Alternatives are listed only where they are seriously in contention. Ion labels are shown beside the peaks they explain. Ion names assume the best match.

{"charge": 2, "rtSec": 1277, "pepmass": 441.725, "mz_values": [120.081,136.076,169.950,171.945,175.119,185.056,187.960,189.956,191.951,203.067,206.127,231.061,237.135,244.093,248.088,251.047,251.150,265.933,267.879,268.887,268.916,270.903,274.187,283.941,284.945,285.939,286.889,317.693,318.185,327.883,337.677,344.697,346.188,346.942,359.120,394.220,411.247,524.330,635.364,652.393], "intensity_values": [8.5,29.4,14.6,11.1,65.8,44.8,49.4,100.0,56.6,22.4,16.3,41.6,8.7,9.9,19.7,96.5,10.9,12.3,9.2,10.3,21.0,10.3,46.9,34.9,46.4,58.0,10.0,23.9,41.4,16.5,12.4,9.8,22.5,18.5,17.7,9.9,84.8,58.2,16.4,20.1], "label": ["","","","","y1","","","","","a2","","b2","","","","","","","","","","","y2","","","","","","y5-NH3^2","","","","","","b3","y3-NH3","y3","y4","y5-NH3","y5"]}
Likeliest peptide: DDQLHVR
Match confidence: 0.99
Elemental formula: C36H59N13O13; Monoisotopic mass: 881.4355 Da; Share of listed intensity explained: 35%; From protein: TOG domain-containing protein (PTSG_11954, F2U418); Protein's organism: Salpingoeca rosetta

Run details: Proteolytic enzyme: trypsin.